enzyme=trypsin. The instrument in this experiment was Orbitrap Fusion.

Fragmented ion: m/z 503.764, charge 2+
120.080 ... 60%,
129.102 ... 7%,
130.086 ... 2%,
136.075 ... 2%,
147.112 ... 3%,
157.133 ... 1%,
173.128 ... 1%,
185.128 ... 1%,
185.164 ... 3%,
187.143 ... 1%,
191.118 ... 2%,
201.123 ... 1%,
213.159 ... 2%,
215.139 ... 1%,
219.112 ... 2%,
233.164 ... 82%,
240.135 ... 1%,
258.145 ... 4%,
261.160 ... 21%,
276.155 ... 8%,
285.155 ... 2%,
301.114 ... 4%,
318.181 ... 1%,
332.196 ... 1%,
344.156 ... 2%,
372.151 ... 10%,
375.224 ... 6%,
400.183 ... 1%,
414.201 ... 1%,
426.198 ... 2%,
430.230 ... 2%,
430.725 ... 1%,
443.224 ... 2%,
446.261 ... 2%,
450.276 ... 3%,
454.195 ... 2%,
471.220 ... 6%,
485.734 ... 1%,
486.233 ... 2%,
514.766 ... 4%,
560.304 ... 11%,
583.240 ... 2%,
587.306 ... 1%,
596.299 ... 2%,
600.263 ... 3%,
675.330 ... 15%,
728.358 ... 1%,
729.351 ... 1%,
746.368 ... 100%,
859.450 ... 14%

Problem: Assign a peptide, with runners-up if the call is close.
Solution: {"FLADNAVEK": "99%"}

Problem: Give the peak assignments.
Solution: 120.080: F immonium, 129.102: y1-H2O, 130.086: y1-NH3, 147.112: y1, 157.133: int(LA-CO), 185.128: int(LA), 233.164: a2, 258.145: y2-H2O, 261.160: b2, 276.155: y2, 285.155: int(NAV), 301.114: int(ADN), 332.196: b3, 372.151: int(ADNA), 375.224: y3, 400.183: int(DNAV), 414.201: int(LADN), 430.230: y8²⁺, 446.261: y4, 560.304: y5, 675.330: y6, 728.358: y7-H2O, 746.368: y7, 859.450: y8